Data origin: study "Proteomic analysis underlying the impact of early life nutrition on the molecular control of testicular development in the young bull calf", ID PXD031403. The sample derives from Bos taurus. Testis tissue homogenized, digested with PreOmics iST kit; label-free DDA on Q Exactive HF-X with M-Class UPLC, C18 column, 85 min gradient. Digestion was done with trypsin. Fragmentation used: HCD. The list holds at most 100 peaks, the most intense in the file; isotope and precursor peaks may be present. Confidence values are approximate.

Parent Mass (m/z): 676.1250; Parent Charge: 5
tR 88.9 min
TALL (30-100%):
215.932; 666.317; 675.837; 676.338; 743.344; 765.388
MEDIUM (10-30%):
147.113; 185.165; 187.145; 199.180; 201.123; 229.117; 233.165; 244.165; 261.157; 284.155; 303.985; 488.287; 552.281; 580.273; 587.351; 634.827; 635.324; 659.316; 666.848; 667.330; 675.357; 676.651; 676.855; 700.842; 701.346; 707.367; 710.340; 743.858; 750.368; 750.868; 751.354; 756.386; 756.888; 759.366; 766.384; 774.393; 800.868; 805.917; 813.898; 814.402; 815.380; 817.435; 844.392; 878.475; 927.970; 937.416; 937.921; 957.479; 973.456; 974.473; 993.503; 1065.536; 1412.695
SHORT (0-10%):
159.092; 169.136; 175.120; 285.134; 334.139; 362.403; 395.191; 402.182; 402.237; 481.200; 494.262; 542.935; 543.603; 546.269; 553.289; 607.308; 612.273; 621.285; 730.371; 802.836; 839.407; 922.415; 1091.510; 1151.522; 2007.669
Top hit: FLEDQIAHHPETVPSEDYYAYHFVPFPK (90%)
Chemical formula: C161H218N36O45
Error: +0.3 ppm
Intensity explained: 19%
Backbone bonds with an ion: 10 of 27
Source protein: Manganese-dependent ADP-ribose/CDP-alcohol diphosphatase (ADPRM, A7YY53)
Residues: 130-157
Measured neutral mass: 3375.589 Da
Order taken from the database: F1-L2, E3-H9, P10-E11, T12-V13, P14-D17, Y19-F23, P25-F26
Peak identities: 244.165 is y2 | 750.368 is b13-H2O(2+) | 233.165 is a2 | 759.366 is b13(2+) | 488.287 is y4 | 261.157 is b2 | 634.827 is y10(2+) | 147.113 is y1 | 750.868 is b13-H2O(2+)+i | 701.346 is b12-H2O(2+)+i | 700.842 is b12-H2O(2+) | 587.351 is y5 | 659.316 is b11(2+) | 973.456 is b17(2+) | 635.324 is y10(2+)+i | 1091.510 is b9 | 546.269 is b9(2+)